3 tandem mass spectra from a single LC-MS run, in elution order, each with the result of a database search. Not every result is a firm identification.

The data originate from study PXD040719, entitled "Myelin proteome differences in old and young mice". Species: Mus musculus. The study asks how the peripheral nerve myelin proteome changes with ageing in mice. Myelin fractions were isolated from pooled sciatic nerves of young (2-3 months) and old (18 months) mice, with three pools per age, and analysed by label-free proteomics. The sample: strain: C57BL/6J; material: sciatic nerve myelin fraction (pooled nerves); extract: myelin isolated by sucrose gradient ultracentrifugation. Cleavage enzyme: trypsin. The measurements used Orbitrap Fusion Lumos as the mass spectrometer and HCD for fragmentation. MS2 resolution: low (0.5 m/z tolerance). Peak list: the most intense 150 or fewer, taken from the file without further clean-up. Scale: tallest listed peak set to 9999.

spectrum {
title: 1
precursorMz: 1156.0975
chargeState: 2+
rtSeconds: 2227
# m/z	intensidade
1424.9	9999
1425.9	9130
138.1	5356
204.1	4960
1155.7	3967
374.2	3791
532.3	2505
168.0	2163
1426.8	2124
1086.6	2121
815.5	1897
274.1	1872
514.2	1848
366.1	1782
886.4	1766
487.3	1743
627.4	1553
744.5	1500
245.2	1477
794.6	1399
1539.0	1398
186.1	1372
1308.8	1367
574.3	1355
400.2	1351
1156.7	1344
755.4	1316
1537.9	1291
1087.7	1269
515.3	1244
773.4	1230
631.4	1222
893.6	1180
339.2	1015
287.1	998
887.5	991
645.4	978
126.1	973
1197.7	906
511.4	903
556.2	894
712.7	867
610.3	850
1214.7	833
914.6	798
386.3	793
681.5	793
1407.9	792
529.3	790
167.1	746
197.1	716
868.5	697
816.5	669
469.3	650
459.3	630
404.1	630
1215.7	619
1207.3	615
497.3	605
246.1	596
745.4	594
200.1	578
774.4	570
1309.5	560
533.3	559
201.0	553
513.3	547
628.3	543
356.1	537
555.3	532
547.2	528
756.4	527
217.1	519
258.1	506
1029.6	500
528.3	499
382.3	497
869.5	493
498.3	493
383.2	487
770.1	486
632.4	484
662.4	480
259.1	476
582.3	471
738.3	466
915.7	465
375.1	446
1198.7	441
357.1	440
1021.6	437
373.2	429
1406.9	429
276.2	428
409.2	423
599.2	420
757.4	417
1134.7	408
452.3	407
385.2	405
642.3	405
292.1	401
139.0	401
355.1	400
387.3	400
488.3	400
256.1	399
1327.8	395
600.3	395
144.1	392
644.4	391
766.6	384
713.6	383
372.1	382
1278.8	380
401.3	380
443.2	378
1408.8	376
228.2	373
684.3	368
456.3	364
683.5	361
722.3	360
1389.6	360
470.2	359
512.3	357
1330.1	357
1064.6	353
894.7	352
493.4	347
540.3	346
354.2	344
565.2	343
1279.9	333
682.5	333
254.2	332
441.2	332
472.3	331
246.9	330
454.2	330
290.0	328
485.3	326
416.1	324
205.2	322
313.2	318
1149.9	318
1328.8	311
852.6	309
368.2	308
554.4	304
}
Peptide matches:
* DEELSAQLPLQGDVALVQQEK picked at isotope +1 [secure]
Explained peaks:
m/z 217.1: a2
m/z 245.2: b2
m/z 276.2: y2
m/z 356.1: b3-H2O
m/z 374.2: b3
m/z 375.1: b3 M+1
m/z 386.3: y3-H2O
m/z 459.3: a4
m/z 469.3: b4-H2O
m/z 487.3: b4
m/z 488.3: b4 M+1
m/z 532.3: y4
m/z 533.3: y4 M+1
m/z 556.2: b5-H2O
m/z 574.3: b5
m/z 627.4: b6-H2O
m/z 631.4: y5
m/z 632.4: y5 M+1
m/z 645.4: b6
m/z 744.5: y6
m/z 755.4: b7-H2O
m/z 773.4: b7
m/z 774.4: b7 M+1
m/z 815.5: y7
m/z 816.5: y7 M+1
m/z 868.5: b8-H2O
m/z 886.4: b8
m/z 887.5: b8 M+1
m/z 914.6: y8
m/z 915.7: y8 M+1
m/z 1029.6: y9
m/z 1086.6: y10
m/z 1087.7: y10 M+1
m/z 1197.7: y11-NH3
m/z 1198.7: y11-NH3 M+1
m/z 1214.7: y11
m/z 1215.7: y11 M+1
m/z 1327.8: y12
m/z 1328.8: y12 M+1
m/z 1424.9: y13
m/z 1425.9: y13 M+1
m/z 1537.9: y14
m/z 1539.0: y14 M+1

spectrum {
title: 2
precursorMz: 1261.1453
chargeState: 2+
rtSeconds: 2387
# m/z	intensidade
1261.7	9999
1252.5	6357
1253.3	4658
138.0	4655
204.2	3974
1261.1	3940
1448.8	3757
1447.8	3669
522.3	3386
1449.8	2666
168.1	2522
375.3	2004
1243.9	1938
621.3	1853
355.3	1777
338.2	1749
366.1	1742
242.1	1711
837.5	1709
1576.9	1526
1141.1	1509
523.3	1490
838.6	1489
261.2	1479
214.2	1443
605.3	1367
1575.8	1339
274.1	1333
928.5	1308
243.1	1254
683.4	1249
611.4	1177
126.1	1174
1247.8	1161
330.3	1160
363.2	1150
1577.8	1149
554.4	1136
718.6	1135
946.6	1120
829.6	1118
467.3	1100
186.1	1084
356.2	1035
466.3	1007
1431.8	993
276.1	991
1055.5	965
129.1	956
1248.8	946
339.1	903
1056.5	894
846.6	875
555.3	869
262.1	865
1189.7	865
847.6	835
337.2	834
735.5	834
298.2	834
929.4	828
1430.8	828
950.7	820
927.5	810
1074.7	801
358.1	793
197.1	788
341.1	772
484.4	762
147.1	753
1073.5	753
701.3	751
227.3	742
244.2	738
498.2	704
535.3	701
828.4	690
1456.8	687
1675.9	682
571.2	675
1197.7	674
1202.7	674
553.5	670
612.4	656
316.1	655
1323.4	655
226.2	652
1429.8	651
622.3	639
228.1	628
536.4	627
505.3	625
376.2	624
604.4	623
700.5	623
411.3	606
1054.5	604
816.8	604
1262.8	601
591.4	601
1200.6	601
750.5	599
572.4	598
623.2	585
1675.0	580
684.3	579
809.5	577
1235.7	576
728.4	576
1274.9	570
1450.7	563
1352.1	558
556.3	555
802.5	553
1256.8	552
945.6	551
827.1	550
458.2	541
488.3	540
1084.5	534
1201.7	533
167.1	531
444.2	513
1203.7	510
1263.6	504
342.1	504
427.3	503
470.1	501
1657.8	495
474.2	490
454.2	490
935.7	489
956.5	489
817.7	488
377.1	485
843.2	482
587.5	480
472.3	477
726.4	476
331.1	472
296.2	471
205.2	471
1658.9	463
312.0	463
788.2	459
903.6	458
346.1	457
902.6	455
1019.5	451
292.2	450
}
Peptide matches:
* QLLESFQVKPCPEAISEVFNNK picked at isotope +1 [secure]
Explained peaks:
m/z 129.1: y1-H2O
m/z 147.1: y1
m/z 214.2: a2
m/z 242.1: b2
m/z 261.2: y2
m/z 337.2: b3-H2O
m/z 338.2: b3-NH3
m/z 355.3: b3
m/z 375.3: y3
m/z 376.2: y3 M+1
m/z 466.3: b4-H2O
m/z 467.3: b4-NH3
m/z 484.4: b4
m/z 522.3: y4
m/z 523.3: y4 M+1
m/z 554.4: b5-NH3
m/z 571.2: b5
m/z 604.4: y5-NH3
m/z 621.3: y5
m/z 622.3: y5 M+1
m/z 700.5: b6-H2O
m/z 701.3: b6-NH3
m/z 750.5: y6
m/z 828.4: b7-H2O
m/z 837.5: y7
m/z 846.6: b7
m/z 927.5: b8-H2O
m/z 928.5: b8-NH3
m/z 929.4: b8-NH3 M+1
m/z 945.6: b8
m/z 950.7: b17^2+ or y8
m/z 1247.8: y11
m/z 1248.8: y11 M+1
m/z 1252.5: precursor-NH3^2+
m/z 1447.8: y13
m/z 1448.8: y13 M+1
m/z 1575.8: y14
m/z 1576.9: y14 M+1
m/z 1657.8: y15-NH3
m/z 1658.9: y15-NH3 M+1
m/z 1675.0: y15
m/z 1675.9: y15 M+1

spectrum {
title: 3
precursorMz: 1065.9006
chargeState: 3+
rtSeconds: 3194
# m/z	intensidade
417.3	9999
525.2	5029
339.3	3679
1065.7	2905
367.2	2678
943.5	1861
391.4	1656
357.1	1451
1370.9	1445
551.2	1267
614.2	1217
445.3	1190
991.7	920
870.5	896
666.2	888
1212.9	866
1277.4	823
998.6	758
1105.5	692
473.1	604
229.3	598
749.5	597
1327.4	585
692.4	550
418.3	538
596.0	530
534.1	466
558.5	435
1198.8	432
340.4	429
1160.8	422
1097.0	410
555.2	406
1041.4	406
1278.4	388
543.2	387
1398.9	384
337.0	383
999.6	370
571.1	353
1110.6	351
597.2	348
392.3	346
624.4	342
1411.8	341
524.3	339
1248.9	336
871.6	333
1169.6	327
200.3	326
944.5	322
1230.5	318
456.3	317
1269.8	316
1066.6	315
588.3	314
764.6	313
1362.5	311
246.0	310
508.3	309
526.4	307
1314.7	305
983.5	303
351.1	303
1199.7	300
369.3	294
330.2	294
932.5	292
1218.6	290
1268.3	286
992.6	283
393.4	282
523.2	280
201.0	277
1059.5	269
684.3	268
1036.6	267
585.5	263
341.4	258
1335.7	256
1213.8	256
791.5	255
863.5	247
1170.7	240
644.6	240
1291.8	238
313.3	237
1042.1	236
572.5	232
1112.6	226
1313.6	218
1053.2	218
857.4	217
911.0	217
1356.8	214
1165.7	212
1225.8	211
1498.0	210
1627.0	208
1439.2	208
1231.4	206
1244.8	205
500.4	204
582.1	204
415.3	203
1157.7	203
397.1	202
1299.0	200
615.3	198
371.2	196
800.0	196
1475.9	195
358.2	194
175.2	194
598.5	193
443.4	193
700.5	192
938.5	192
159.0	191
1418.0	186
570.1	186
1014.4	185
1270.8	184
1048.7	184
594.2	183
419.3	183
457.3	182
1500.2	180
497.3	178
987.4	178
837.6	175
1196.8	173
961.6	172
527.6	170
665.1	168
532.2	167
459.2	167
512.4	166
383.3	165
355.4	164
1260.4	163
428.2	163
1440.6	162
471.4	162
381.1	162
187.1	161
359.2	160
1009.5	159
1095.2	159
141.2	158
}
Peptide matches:
* DLQVSVESQQ[Deamidated]VQQVEVEATVKPELTAALR [outside chance]
* DLQVSVESQQVQ[Deamidated]QVEVEATVKPELTAALR [outside chance]
* DLQVSVESQQVQQ[Deamidated]VEVEATVKPELTAALR [outside chance]
* DLQVSVESQQVQQVEVEATVKPELTAALR picked at isotope +1 [outside chance]
Explained peaks (first sequence):
m/z 339.3: b3-H2O
m/z 357.1: b3
m/z 358.2: b3 M+1
m/z 456.3: b4
m/z 525.2: b5-H2O
m/z 624.4: b6-H2O
m/z 644.6: y6
m/z 749.5: y14^2+
m/z 870.5: y8
m/z 871.6: y8 M+1
m/z 991.7: y18^2+
m/z 998.6: y9
m/z 1169.6: y21^2+
m/z 1198.8: y11
m/z 1199.7: y11 M+1
m/z 1269.8: y12
m/z 1270.8: y12 M+1
m/z 1327.4: y24^2+
m/z 1370.9: y25^2+
m/z 1398.9: y13
m/z 1498.0: y14
m/z 1627.0: y15